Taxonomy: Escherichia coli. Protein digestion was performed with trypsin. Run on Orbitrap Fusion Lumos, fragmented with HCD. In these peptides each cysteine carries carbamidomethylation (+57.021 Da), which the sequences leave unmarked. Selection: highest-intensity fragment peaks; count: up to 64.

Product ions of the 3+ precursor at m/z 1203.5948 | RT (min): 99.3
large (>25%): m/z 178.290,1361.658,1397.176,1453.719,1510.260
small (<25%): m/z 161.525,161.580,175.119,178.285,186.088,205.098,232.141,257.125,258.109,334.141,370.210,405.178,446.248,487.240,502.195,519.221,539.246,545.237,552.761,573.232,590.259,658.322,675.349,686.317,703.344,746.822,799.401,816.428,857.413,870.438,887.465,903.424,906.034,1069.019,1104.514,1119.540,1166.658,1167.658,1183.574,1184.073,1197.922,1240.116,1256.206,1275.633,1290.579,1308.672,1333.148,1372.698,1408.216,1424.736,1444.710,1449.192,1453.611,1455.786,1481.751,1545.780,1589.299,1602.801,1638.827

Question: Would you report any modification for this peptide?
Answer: Nope.

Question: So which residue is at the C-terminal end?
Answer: R = arginine.

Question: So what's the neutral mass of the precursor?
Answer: Neutral mass: 3607.763 Da; formula: (m/z − 1.00728) × 3.

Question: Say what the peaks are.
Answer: 1453.719 -> y27++, 1397.176 -> y26++, 1361.658 -> y25++, 1510.260 -> y28++, 1275.633 -> y23++, 1545.780 -> y29++, 573.232 -> b6-NH3, 703.344 -> b7, 1197.922 -> precursor-NH3+++, 887.465 -> b9, 686.317 -> b7-NH3, 1104.514 -> y9, 1333.148 -> y24++, 590.259 -> b6, 1290.579 -> y11, 1240.116 -> y22++, 816.428 -> b8, 1602.801 -> y30++, 502.195 -> b5-NH3, 1119.540 -> y20++, 1184.073 -> y21++ M+1, 552.761 -> y9++, 334.141 -> b3, 405.178 -> b4, 446.248 -> y3, 519.221 -> b5, 675.349 -> a7, 1069.019 -> y19++, 487.240 -> y8++, 257.125 -> ANA internal, 175.119 -> y1, 1183.574 -> y21++, 258.109 -> GEA internal, 205.098 -> b2, 903.424 -> y16++, 870.438 -> b9-NH3, 186.088 -> AN internal, 799.401 -> b8-NH3, 1444.710 -> y27-H2O++, 746.822 -> y13++, 370.210 -> ANAI internal

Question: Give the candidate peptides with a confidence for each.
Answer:
1. FGEANAILAGDALQTLAFSILSDADMPEVSDRDR - 99%

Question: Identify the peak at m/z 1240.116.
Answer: The peak at m/z 1240.116 is assigned to y22++, which represents the last 22 residues (LQTLAFSILSDADMPEVSDRDR), charge 2+.

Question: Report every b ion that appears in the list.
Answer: b2, b3, b4, b5, b6, b7, b8 and b9.

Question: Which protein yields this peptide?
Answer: Farnesyl diphosphate synthase (ispA, P22939), residues 105 to 138.

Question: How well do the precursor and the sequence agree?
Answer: +4.5 ppm, based on a calculated m/z of 1203.5894.